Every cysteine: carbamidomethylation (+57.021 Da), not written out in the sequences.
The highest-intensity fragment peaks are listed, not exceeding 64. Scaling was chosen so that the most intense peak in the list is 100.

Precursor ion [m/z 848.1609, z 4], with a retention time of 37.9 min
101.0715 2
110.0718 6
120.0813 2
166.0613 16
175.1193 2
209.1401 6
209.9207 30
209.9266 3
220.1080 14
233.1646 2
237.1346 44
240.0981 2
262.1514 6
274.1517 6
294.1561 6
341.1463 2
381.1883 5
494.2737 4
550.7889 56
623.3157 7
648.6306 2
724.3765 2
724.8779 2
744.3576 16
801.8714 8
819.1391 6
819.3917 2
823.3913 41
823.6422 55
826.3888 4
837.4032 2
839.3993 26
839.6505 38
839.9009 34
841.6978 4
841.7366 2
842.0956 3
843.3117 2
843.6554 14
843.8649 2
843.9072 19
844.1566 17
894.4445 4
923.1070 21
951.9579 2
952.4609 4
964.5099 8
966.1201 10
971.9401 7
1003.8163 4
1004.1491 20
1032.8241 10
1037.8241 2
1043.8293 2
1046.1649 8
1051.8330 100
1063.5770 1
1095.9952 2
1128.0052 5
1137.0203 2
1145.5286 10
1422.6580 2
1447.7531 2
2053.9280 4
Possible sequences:
* VHGSLEPFRPQQAPQDDGSQDPEVLDRESR (90%)
PTMs: none
Calculated monoisotopic mass: 3388.6032 Da
Matched intensity: 67%
Taxon: Homo sapiens
Neutral mass: 3388.614 Da
Residues whose order the peaks leave open: P7-F8, R9-A13, P14-D16, G18-D21, P22-D26, R27-E28
Ions assigned:
* 101.0715 = immonium Q
* 110.0718 = immonium H
* 120.0813 = immonium F
* 175.1193 = y1
* 209.1401 = a2
* 237.1346 = b2
* 262.1514 = y2
* 274.1517 = y4++
* 294.1561 = b3
* 341.1463 = int PQD
* 381.1883 = b4
* 494.2737 = b5
* 550.7889 = y9++
* 623.3157 = b6
* 724.3765 = b13++
* 724.8779 = b13++ M+1
* 744.3576 = y13++
* 801.8714 = y14++
* 823.3913 = y29++++
* 823.6422 = y29++++ M+1
* 841.7366 = y22+++
* 843.6554 = p-H2O++++
* 843.9072 = p-NH3++++
* 844.1566 = p-NH3++++ M+1
* 894.4445 = b16++
* 923.1070 = y24+++
* 951.9579 = b17++
* 952.4609 = b17++ M+1
* 966.1201 = y25+++
* 971.9401 = y17++
* 1003.8163 = y26+++
* 1032.8241 = y27+++
* 1051.8330 = y28+++
* 1137.0203 = b21-NH3++
* 1145.5286 = b21++
* 1447.7531 = b13

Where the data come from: organism=Homo sapiens. The sample: strain: U2OS; material: cells; method: Q Exactive HF; fraction: F2. The proteins underwent trypsin digestion. Tandem mass spectra were obtained by HCD.